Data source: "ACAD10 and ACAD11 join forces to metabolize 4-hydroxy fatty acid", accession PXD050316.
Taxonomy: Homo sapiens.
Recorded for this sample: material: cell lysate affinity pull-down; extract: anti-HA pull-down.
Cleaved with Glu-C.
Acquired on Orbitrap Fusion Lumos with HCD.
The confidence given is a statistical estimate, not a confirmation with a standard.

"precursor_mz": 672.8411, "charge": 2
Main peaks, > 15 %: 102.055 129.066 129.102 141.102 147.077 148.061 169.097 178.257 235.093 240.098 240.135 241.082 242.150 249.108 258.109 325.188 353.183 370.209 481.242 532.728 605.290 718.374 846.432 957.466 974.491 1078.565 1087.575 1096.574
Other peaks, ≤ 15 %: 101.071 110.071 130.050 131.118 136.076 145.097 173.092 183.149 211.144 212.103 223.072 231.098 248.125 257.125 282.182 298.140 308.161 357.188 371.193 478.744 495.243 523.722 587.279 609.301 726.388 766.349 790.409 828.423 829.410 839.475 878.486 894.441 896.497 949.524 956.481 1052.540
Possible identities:
1) EQLQQIRAETE - 99%
Modifications: none
Elemental formula: C55H93N17O22
Monoisotopic mass: 1343.6681 Da
From protein: Keratin, type I cytoskeletal 10 (KRT10, P13645)
Protein positions: 416-426
Organism: Homo sapiens
Stretches of unproven order: E1-Q2, A8-E9
Fragment annotation: 101.071 = immonium Q, 102.055 = a1, 130.050 = y1-H2O, 148.061 = y1, 231.098 = y2-H2O, 240.098 = b2-H2O, 241.082 = b2-NH3, 242.150 = internal QL, 249.108 = y2, 257.125 = internal QQ, 258.109 = b2, 353.183 = b3-H2O, 357.188 = internal RAE, 370.209 = internal QLQ, 371.193 = b3, 478.744 = y8-H2O++, 481.242 = b4-H2O, 587.279 = y5-H2O, 605.290 = y5, 609.301 = b5-H2O, 718.374 = y6, 828.423 = y7-H2O, 829.410 = y7-NH3, 846.432 = y7, 878.486 = b7-H2O, 896.497 = b7, 949.524 = b8-H2O, 956.481 = y8-H2O, 957.466 = y8-NH3, 974.491 = y8, 1078.565 = b9-H2O, 1087.575 = y9, 1096.574 = b9